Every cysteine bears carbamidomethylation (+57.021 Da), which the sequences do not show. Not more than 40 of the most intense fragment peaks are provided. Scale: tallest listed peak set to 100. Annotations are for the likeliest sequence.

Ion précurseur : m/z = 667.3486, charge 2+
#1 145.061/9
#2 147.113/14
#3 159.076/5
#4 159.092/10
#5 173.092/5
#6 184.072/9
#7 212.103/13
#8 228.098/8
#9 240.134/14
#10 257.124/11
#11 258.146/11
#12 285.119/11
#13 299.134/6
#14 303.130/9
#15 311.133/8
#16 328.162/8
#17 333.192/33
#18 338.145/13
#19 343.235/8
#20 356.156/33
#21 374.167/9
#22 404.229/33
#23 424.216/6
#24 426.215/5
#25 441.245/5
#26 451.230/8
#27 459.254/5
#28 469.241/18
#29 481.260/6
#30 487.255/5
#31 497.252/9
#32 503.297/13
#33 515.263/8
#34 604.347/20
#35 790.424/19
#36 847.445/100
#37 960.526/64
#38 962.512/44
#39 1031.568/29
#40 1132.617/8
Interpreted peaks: 147.113 is y1; 790.424 is y6; 847.445 is y7; 960.526 is y8; 374.167 is b3; 487.255 is b4; 258.146 is y2-H2O; 356.156 is b3-H2O; 469.241 is b4-H2O; 459.254 is a4
Suggested sequence: TR[+0.9840]DIGRVQMEK (prob. 0.40)

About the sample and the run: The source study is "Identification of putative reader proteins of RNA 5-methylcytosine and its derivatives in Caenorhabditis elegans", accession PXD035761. The sample was sourced from Caenorhabditis elegans. The sample: material: whole worm lysate, RNA bait pulldown; time: gravid adult; medium: NGM plates with E. coli HB101. Proteolytic enzyme: trypsin. MS instrument: Q Exactive. Peaks come from MaxQuant's processed lists, in which most multiply charged fragments are given as 1+.